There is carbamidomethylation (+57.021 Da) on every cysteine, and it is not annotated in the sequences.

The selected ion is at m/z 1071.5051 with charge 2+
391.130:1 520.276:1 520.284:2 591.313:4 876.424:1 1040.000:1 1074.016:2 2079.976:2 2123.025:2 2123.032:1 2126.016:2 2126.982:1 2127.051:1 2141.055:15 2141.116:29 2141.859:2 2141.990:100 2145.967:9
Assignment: M[+15.9949]DQPKETDACIFVAPEFK
Confidence: 0.60
Close rivals: none close
Observed mass: 2140.996 Da
Assigned peaks: 391.13 -> b3; 520.28 -> y4; 591.31 -> y5; 876.42 -> y15^2+; 2141.99 -> precursor

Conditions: The analysed material came from Chryseobacterium nematophagum. Experimental condition: material: culture supernatant (secreted proteins); time: overnight culture; extract: TCA precipitation. enzyme=trypsin. Tandem mass spectra were obtained on timsTOF HT.